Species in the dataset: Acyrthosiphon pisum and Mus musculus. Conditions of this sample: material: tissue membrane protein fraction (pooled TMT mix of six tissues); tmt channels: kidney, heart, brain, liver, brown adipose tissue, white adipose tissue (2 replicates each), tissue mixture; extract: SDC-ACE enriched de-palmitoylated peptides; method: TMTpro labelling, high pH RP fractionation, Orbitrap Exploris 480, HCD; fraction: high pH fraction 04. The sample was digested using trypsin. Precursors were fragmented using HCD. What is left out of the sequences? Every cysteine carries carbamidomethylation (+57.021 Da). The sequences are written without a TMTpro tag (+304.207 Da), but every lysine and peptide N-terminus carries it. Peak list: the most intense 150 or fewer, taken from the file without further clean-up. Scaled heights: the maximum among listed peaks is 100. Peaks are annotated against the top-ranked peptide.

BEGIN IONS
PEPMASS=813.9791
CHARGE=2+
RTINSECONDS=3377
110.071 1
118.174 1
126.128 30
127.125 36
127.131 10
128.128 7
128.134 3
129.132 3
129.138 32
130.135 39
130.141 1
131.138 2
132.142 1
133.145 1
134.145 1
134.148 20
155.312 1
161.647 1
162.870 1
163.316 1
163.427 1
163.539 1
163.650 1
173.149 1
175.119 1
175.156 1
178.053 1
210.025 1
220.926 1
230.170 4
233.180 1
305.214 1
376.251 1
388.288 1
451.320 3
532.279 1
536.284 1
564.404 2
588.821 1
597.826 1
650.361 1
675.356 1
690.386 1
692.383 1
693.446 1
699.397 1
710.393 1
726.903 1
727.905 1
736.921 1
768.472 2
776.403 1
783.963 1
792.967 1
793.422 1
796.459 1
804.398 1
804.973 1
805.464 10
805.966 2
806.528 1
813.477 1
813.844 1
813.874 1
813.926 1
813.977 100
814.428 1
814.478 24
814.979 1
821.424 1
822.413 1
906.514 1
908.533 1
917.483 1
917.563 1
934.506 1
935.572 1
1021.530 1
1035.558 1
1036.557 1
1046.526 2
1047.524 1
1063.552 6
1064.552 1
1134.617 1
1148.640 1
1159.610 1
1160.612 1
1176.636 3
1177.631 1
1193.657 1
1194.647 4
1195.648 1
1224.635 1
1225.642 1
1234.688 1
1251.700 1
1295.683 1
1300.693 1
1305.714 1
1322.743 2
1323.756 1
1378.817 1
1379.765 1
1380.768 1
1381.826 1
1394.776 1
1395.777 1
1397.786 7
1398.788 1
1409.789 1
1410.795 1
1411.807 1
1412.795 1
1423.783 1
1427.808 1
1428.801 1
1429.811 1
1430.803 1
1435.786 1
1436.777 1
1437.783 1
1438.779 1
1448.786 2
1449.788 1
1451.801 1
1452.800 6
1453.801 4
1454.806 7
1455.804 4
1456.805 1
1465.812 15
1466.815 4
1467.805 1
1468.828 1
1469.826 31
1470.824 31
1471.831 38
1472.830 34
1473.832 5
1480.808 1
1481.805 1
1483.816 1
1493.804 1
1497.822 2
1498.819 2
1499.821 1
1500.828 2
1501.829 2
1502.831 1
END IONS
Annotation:
reporter	126.128
reporter	127.125
reporter	127.131
reporter	128.128
reporter	128.134
reporter	129.132
reporter	129.138
reporter	130.135
reporter	130.141
reporter	131.138
reporter	132.142
reporter	133.145
reporter	134.145
reporter	134.148
tag ion	305.214
b1	376.251
y1	451.320
b6++	532.279
b2	536.284
y2	564.404
b7++	588.821
b3-NH3	675.356
b3	692.383
y3	693.446
b4-NH3	804.398
precursor-H2O++	804.973
precursor-NH3++	805.464
precursor-NH3++ isotope	805.966
y4	806.528
precursor++	813.977
precursor++ isotope	814.478
precursor++ 2nd isotope	814.979
b4	821.424
a5	906.514
b5-NH3	917.483
y5-H2O	917.563
b5	934.506
y5	935.572
a6	1035.558
a6 isotope	1036.557
b6-NH3	1046.526
b6-NH3 isotope	1047.524
b6	1063.552
b6 isotope	1064.552
a7	1148.640
b7-NH3	1159.610
b7-NH3 isotope	1160.612
b7	1176.636
b7 isotope	1177.631
y7-NH3	1234.688
y7	1251.700
Best hit: ACRELELK (secure, 99%)
Chemical formula: C58[13C]14H125N15[15N]4O20S | Monoisotopic mass: 1625.9420 Da | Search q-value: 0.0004 | From protein: Succinate--CoA ligase [GDP-forming] subunit beta, mitochondrial (Suclg2, Q9Z2I8) | Measured neutral mass: 1625.944 Da | Residues whose order the peaks leave open: none